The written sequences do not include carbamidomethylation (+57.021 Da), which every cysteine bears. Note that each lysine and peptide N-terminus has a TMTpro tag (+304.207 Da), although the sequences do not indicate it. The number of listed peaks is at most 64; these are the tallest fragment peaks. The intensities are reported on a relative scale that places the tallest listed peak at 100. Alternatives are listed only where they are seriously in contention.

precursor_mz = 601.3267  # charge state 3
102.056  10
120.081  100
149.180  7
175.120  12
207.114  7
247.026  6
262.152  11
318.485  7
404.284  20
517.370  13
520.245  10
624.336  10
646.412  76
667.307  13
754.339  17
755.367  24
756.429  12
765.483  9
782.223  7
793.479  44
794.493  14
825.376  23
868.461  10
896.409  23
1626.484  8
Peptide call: VLEFLAASFEESR - 0.99
Modified residues: only the fixed ones | Precursor error: +0.0 ppm | Share of listed intensity explained: 75% | Protein match: Periodic tryptophan protein 2 homolog (Pwp2, Q8BU03) | Species: Mus musculus | Precursor neutral mass: 1800.958 Da
Explained peaks:
102.056  10 <immonium E>
120.081  100 <immonium F>
149.180  7 <?>
175.120  12 <y_1>
207.114  7 <?>
247.026  6 <?>
262.152  11 <y_2>
318.485  7 <?>
404.284  20 <b_1>
517.370  13 <b_2>
520.245  10 <?>
624.336  10 <?>
646.412  76 <b_3>
667.307  13 <y_5>
754.339  17 <y_6>
755.367  24 <?>
756.429  12 <?>
765.483  9 <a_4>
782.223  7 <?>
793.479  44 <b_4>
794.493  14 <?>
825.376  23 <y_7>
868.461  10 <?>
896.409  23 <y_8>
1626.484  8 <?>

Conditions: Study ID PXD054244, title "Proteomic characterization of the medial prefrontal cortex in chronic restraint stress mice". The origin of the sample is Mus musculus. Conditions of this sample: material: medial prefrontal cortex. Digestion enzyme: trypsin. The instrument was Orbitrap Fusion Lumos.